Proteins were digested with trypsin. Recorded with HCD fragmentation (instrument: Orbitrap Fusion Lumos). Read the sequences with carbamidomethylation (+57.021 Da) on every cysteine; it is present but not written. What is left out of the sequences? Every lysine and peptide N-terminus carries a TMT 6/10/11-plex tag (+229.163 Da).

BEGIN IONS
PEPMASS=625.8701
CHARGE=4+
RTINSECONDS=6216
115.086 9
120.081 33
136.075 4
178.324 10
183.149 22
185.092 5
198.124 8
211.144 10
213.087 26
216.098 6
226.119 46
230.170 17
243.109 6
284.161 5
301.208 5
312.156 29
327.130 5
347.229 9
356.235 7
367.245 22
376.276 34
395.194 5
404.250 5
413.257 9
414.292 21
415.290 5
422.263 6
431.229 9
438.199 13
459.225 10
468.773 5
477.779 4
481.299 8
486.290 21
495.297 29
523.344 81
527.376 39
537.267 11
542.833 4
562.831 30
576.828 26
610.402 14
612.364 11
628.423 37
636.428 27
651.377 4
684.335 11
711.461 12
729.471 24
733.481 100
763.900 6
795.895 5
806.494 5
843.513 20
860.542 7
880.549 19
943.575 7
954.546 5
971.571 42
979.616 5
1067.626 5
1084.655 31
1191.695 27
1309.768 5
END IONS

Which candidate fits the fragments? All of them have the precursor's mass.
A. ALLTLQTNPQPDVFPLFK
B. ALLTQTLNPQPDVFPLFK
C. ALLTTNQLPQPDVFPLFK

Candidate C: ALLTTNQLPQPDVFPLFK. b and y ions matched in the spectrum: 14 for A, 14 for B and 17 for C.

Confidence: 99%
Assignments: y(4) = 733.481, y(2) = 523.344, internal-PQ = 226.119, b(7) = 971.571, b(3) = 527.376, b(4) = 628.423, y(1) = 376.276, F immonium = 120.081, b(8) = 1084.655, internal-PDV = 312.156, y(8) = 1191.695, y(3) = 636.428, internal-PD = 213.087, b(5) = 729.471, internal-LP-CO = 183.149, y(4) 2+ = 367.245, b(2) = 414.292, b(6) = 843.513, y(5) = 880.549, cleaved tag = 230.170, internal-PQPD = 438.199, b(5)-H2O = 711.461, internal-PQPDV = 537.267, internal-PQPDVF = 684.335, internal-PDVF = 459.225, internal-LP = 211.144, internal-PQ-CO = 198.124, a(7) = 943.575, internal-NQ = 243.109, internal-TN = 216.098, b(8)-NH3 = 1067.626, internal-PD-CO = 185.092, b(10) = 1309.768, b(1) = 301.208, b(7)-NH3 = 954.546, y(6) = 979.616, y(9)-H2O 2+ = 651.377